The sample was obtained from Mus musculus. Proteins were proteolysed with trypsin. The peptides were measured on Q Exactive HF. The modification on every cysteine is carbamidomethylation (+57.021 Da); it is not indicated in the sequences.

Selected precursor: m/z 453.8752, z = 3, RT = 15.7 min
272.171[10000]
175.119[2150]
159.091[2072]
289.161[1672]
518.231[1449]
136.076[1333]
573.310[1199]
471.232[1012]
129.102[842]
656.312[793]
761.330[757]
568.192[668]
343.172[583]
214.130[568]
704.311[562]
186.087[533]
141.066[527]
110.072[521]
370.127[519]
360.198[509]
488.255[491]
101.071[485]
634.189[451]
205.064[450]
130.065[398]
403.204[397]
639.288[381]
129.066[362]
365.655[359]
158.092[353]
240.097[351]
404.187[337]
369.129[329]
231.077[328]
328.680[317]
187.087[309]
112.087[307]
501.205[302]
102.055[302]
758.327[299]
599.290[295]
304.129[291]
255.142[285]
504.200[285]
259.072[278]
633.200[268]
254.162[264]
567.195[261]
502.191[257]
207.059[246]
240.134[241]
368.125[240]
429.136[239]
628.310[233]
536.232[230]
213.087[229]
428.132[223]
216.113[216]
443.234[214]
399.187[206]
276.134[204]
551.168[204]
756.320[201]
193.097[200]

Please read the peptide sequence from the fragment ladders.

Converting the precursor at m/z 453.8752 (3+) to neutral mass gives 1358.604 Da.

The y-ion series, read from the C-terminus, with a start of 19.018 (water plus a proton):
y1 175.119: +156.101 = R
y2 289.161: +114.042 = N
y3 404.187: +115.026 = D
y4 518.231: +114.044 = N
y5 704.311: +186.080 = W
y6 761.330: +57.019 = G
Remaining mass between the last y ion and MH+: 598.28 = an unresolved gap

b ladder from the N-terminus, baseline proton = 1.007:
b2 214.130: +213.123 = possibly G + R, or N + V
b3 343.172: +129.042 = E
b4 471.232: +128.060 = Q
b5 599.290: +128.058 = Q
b6 656.312: +57.022 = G

These steps get as far as <213.123>EQQGWNDNR, leaving the gaps open.

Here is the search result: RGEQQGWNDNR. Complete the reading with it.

The gap of 213.123 is RG, calculated 213.123.
Total: 1358.608 Da calculated, 1358.604 Da from the precursor.

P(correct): 0.99
Annotation: 101.071 -> imm Q, 102.055 -> imm E, 112.087 -> imm R-NH3, 158.092 -> y1-NH3, 159.091 -> imm W, 175.119 -> y1, 214.130 -> b2, 289.161 -> y2, 343.172 -> b3, 404.187 -> y3, 443.234 -> a4, 471.232 -> b4, 501.205 -> y4-NH3, 518.231 -> y4, 536.232 -> b9++, 599.290 -> b5, 639.288 -> b6-NH3, 656.312 -> b6, 704.311 -> y5, 761.330 -> y6